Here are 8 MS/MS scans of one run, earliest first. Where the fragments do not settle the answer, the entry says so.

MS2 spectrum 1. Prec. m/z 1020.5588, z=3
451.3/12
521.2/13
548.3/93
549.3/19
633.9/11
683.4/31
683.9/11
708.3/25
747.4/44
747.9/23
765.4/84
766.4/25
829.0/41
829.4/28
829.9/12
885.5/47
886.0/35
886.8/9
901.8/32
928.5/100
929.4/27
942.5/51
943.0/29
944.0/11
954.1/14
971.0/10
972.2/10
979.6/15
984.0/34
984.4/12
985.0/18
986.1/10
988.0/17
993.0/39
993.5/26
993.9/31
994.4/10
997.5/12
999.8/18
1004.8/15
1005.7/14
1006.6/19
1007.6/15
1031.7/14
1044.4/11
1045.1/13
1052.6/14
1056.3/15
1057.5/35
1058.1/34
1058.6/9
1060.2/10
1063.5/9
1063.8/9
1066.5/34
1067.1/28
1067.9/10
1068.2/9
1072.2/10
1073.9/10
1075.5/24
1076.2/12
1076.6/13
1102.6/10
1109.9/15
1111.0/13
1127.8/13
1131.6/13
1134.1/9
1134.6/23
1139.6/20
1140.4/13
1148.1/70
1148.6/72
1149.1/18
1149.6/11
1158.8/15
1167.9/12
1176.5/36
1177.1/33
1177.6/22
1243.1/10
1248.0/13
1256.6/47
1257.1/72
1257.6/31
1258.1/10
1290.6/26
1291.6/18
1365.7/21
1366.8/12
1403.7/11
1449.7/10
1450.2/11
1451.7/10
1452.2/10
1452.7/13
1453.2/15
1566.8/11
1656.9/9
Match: [TMTpro]-TDK[TMTpro]ELAVQYLNTFYGC[Carbamidomethyl]PK[TMTpro], almost certain, 99%
Explained peaks: 451.3 -> y(1) | 548.3 -> y(2) | 708.3 -> y(3) | 765.4 -> y(4) | 928.5 -> y(5) | 1075.5 -> y(6) | 1176.5 -> y(7) | 1290.6 -> y(8) | 1403.7 -> y(9) | 1566.8 -> y(10) | 521.2 -> b(2) | 633.9 -> b(6)++ | 1365.7 -> b(7) | 683.4 -> b(7)++ | 1656.9 -> b(9) | 829.0 -> b(9)++ | 886.0 -> b(10)++ | 942.5 -> b(11)++ | 993.0 -> b(12)++ | 1066.5 -> b(13)++ | 1148.6 -> b(14)++ | 1177.1 -> b(15)++ | 1257.1 -> b(16)++ | 1057.5 -> y(6)-H2O | 747.4 -> y(4)-H2O or b(8)++ | 549.3 -> y(2) isotope | 766.4 -> y(4) isotope | 929.4 -> y(5) isotope | 1291.6 -> y(8) isotope | 1366.8 -> b(7) isotope

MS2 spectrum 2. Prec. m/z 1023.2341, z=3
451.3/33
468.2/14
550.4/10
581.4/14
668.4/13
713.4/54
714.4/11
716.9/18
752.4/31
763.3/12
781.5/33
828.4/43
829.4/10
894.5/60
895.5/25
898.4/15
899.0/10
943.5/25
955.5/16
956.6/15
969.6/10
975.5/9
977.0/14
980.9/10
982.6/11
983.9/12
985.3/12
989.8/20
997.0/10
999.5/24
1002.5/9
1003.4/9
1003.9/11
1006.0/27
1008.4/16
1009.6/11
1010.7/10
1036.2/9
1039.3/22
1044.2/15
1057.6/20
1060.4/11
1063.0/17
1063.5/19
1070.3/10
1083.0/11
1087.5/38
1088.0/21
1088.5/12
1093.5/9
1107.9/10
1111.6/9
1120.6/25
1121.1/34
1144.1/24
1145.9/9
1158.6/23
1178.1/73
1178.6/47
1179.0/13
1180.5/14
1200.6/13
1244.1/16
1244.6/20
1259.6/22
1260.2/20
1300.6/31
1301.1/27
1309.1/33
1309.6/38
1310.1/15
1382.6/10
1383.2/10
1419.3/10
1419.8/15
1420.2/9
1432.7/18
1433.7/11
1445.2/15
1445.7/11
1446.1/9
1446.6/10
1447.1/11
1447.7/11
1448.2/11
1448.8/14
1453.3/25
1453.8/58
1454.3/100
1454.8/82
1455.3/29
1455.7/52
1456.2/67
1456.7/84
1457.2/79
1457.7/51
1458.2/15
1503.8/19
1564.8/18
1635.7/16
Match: [TMTpro]-YLSLIYTNYEAGK[TMTpro]DDYVK[TMTpro], almost certain, 99%
Explained peaks: 451.3 -> y(1) | 550.4 -> y(2) | 713.4 -> y(3) | 828.4 -> y(4) | 943.5 -> y(5) | 1432.7 -> y(7) | 716.9 -> y(7)++ | 1503.8 -> y(8) | 752.4 -> y(8)++ | 898.4 -> y(10)++ | 955.5 -> y(11)++ | 1006.0 -> y(12)++ | 1087.5 -> y(13)++ | 1144.1 -> y(14)++ | 1200.6 -> y(15)++ | 1244.1 -> y(16)++ | 1300.6 -> y(17)++ | 468.2 -> b(1) | 581.4 -> b(2) | 668.4 -> b(3) | 781.5 -> b(4) | 894.5 -> b(5) | 1057.6 -> b(6) | 1158.6 -> b(7) | 1564.8 -> b(10) | 1635.7 -> b(11) | 1063.5 -> b(13)++ | 1120.6 -> b(14)++ | 1178.1 -> b(15)++ | 1259.6 -> b(16)++ | 1309.6 -> b(17)++ | 1111.6 -> b(14)-H2O++ | 714.4 -> y(3) isotope | 829.4 -> y(4) isotope | 895.5 -> b(5) isotope | 1433.7 -> y(7) isotope

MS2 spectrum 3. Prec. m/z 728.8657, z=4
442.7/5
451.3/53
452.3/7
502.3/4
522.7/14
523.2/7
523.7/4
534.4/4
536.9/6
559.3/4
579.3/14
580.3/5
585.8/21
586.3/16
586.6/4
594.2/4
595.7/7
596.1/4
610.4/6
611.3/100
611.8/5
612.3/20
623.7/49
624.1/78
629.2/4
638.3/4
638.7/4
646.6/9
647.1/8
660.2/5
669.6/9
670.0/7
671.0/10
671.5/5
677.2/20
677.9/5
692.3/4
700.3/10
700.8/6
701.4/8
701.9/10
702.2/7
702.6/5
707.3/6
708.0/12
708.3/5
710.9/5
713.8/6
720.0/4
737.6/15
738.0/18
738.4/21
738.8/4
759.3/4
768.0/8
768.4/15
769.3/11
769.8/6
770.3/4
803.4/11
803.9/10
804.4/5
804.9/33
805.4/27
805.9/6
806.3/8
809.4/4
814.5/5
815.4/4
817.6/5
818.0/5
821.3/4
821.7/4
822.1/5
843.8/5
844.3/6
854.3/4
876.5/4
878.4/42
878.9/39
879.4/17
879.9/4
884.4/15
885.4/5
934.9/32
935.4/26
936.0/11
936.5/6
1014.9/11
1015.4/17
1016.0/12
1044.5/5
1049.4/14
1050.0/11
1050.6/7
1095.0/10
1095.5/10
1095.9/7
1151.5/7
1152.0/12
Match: [TMTpro]-IDYGTGHEAAFAAFLC[Carbamidomethyl]C[Carbamidomethyl]LC[Carbamidomethyl]K[TMTpro], almost certain, 99%
Explained peaks: 451.3 -> y(1) | 611.3 -> y(2) | 884.4 -> y(4) | 1044.5 -> y(5) | 522.7 -> y(5)++ | 579.3 -> y(6)++ | 804.9 -> b(13)++ | 878.4 -> b(14)++ | 934.9 -> b(15)++ | 1015.4 -> b(16)++ | 1095.5 -> b(17)++ | 1152.0 -> b(18)++ | 452.3 -> y(1) isotope | 885.4 -> y(4) isotope

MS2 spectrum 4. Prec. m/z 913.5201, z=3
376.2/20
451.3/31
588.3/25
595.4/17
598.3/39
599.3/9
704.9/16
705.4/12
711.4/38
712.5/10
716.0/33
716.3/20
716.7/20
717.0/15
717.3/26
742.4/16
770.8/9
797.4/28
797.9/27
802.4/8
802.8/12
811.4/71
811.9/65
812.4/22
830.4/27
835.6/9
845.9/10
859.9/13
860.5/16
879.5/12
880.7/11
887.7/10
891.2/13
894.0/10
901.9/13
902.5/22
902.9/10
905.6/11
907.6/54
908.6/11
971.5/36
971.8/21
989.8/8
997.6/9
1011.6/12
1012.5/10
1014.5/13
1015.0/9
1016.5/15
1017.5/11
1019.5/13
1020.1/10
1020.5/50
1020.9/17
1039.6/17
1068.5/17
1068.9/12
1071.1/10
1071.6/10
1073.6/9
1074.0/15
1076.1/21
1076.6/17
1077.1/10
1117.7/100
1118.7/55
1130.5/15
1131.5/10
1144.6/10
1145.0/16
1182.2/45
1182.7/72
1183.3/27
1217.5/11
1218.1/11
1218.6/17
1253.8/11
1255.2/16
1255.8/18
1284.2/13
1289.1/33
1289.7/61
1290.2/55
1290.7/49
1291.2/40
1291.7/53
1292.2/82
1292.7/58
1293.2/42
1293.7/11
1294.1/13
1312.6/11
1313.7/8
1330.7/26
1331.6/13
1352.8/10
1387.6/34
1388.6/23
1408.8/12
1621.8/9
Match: [TMTpro]-APDELWNSLGPHPIPVIFK[TMTpro], almost certain, 99%
Explained peaks: 451.3 -> y(1) | 598.3 -> y(2) | 711.4 -> y(3) | 907.6 -> y(5) | 1020.5 -> y(6) | 1117.7 -> y(7) | 1408.8 -> y(10) | 704.9 -> y(10)++ | 1011.6 -> y(15)++ | 1076.1 -> y(16)++ | 1182.2 -> y(18)++ | 376.2 -> b(1) | 588.3 -> b(3) | 717.3 -> b(4) | 830.4 -> b(5) | 1016.5 -> b(6) | 1130.5 -> b(7) | 1217.5 -> b(8) | 1330.7 -> b(9) | 1387.6 -> b(10) | 1621.8 -> b(12) | 811.4 -> b(12)++ | 859.9 -> b(13)++ | 1014.5 -> b(16)++ | 1071.1 -> b(17)++ | 1145.0 -> b(18)++ | 1312.6 -> b(9)-H2O | 802.4 -> a(5) or b(12)-H2O++ | 599.3 -> y(2) isotope | 712.5 -> y(3) isotope | 908.6 -> y(5) isotope | 1017.5 -> b(6) isotope | 1118.7 -> y(7) isotope | 1131.5 -> b(7) isotope | 1313.7 -> b(9)-H2O isotope | 1331.6 -> b(9) isotope | 1388.6 -> b(10) isotope

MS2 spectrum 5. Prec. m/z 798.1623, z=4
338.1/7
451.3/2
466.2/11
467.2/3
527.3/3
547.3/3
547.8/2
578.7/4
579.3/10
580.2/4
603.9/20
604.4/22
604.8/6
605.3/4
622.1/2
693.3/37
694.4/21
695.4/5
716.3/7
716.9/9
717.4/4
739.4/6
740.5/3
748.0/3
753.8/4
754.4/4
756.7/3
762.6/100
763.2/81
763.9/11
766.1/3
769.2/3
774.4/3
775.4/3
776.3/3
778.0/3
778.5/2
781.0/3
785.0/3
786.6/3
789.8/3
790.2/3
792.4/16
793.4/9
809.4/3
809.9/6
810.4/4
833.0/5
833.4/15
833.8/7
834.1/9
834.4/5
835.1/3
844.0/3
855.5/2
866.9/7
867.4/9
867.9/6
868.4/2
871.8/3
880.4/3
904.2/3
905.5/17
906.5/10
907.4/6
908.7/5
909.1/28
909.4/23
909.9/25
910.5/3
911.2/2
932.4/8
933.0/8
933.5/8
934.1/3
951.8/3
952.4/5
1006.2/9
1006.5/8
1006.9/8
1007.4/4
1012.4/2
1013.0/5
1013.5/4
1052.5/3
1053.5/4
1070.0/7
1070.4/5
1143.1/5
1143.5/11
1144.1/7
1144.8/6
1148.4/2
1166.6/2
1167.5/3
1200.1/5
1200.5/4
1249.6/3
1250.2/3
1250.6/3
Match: [TMTpro]-ALHIPEQLPQWDMC[Carbamidomethyl]NFLVNLQYR, almost certain, 99%
Explained peaks: 338.1 -> y(2) | 466.2 -> y(3) | 579.3 -> y(4) | 693.3 -> y(5) | 792.4 -> y(6) | 905.5 -> y(7) | 1052.5 -> y(8) | 1166.6 -> y(9) | 739.4 -> b(4) | 603.9 -> b(8)++ | 716.9 -> b(10)++ | 809.4 -> b(11)++ | 867.4 -> b(12)++ | 932.4 -> b(13)++ | 1143.5 -> b(16)++ | 774.4 -> y(6)-H2O | 467.2 -> y(3) isotope | 580.2 -> y(4) isotope | 694.4 -> y(5) isotope | 740.5 -> b(4) isotope | 793.4 -> y(6) isotope | 906.5 -> y(7) isotope

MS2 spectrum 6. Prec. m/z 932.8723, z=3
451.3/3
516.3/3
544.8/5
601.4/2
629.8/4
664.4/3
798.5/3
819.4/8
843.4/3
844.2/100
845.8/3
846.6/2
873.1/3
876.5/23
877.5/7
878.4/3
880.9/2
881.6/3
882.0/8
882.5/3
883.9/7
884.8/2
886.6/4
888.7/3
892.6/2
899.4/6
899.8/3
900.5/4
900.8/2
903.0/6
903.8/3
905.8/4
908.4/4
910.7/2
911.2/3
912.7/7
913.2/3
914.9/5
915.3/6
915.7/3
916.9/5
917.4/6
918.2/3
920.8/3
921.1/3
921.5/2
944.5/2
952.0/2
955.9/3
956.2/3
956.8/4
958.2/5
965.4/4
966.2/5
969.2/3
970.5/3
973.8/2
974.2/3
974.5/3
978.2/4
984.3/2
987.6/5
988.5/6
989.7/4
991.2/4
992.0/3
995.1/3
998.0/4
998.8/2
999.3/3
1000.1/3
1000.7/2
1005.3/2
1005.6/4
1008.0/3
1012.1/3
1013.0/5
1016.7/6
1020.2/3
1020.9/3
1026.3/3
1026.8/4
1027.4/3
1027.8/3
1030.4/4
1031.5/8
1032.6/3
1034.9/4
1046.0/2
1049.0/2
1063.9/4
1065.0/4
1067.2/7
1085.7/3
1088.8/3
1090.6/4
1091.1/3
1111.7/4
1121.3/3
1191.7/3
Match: [TMTpro]-SGGTLVLVGLGSEMTTIPLLHAAVR, highly likely, 90%
Explained peaks: 876.5 -> y(8) | 1090.6 -> y(10) | 1191.7 -> y(11) | 819.4 -> b(6) | 1031.5 -> b(8) | 877.5 -> y(8) isotope | 1032.6 -> b(8) isotope

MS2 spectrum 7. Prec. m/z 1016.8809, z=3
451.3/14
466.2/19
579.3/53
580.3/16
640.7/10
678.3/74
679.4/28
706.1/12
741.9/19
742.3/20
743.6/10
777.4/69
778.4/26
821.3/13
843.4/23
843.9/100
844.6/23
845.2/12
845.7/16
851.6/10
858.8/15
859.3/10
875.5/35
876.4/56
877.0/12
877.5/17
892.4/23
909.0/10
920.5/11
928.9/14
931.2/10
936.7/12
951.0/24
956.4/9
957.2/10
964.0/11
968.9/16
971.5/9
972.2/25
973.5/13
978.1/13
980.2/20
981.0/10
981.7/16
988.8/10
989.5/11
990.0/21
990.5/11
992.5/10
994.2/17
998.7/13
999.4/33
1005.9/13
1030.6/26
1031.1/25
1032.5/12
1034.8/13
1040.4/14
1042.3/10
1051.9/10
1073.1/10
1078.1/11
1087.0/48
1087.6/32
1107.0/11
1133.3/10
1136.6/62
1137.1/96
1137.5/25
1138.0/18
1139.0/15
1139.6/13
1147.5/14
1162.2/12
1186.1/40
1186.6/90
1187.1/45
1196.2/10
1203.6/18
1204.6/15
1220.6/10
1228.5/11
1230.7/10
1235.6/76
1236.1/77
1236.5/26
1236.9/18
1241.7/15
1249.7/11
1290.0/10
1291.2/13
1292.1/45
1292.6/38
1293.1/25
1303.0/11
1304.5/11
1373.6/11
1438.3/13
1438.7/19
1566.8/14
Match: [TMTpro]-TGSASIFDGSALAAYEDVLVVVIQYR, highly likely, 90%
Explained peaks: 466.2 -> y(3) | 579.3 -> y(4) | 678.3 -> y(5) | 777.4 -> y(6) | 876.4 -> y(7) | 989.5 -> y(8) | 1203.6 -> y(10) | 1566.8 -> y(13) | 821.3 -> b(6) | 741.9 -> b(13)++ | 1030.6 -> b(18)++ | 1087.0 -> b(19)++ | 1137.1 -> b(20)++ | 1186.6 -> b(21)++ | 1236.1 -> b(22)++ | 1292.1 -> b(23)++ | 580.3 -> y(4) isotope | 679.4 -> y(5) isotope | 778.4 -> y(6) isotope | 1204.6 -> y(10) isotope

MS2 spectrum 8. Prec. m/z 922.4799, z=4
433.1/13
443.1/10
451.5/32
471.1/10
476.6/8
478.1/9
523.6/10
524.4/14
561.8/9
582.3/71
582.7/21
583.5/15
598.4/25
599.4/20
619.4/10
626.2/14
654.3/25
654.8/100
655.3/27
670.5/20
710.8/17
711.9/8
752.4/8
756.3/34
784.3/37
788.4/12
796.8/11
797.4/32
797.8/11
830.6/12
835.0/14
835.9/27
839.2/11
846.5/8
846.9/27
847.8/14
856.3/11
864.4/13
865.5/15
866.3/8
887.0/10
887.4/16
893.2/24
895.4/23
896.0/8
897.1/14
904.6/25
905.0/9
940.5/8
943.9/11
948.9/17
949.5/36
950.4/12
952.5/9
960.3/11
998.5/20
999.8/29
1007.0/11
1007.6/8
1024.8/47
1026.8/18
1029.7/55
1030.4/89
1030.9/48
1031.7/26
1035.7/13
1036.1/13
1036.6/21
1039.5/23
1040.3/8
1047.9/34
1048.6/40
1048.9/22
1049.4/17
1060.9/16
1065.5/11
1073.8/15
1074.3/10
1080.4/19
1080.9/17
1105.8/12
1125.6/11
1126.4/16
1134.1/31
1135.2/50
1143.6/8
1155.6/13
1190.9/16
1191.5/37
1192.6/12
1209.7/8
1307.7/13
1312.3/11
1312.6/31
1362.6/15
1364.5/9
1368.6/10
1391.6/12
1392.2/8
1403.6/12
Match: [TMTpro]-DGFQLSLGNALFTDLVVDVQDTFMSAM[Oxidation]K[TMTpro], more likely than not, 80%; [TMTpro]-DGFQLSLGNALFTDLVVDVQDTFM[Oxidation]SAMK[TMTpro], less likely, 20%
Explained peaks (top candidate): 451.5 -> y(1) | 598.4 -> y(2) | 756.3 -> y(4) | 887.4 -> y(5) | 846.5 -> y(12)++ | 896.0 -> y(13)++ | 1134.1 -> y(17)++ | 1190.9 -> y(18)++ | 752.4 -> b(4) | 865.5 -> b(5) | 1065.5 -> b(7) | 1307.7 -> b(10) | 949.5 -> b(15)++ | 998.5 -> b(16)++ | 1047.9 -> b(17)++ | 1105.8 -> b(18)++ | 952.5 -> b(6) or y(14)++

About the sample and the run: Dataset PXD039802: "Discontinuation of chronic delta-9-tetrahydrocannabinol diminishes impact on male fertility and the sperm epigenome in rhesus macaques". The origin of the sample is Macaca mulatta. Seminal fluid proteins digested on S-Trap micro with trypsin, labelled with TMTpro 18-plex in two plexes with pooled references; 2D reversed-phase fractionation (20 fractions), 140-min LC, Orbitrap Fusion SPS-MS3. The sample: run type: fraction series; material: seminal fluid; mixed conditions: pre-THC, moderate THC, heavy THC and post-discontinuation samples plus pooled reference. The digest was prepared with trypsin. The instrument in this experiment was Orbitrap Fusion. Fragment m/z values are accurate only to about 0.5.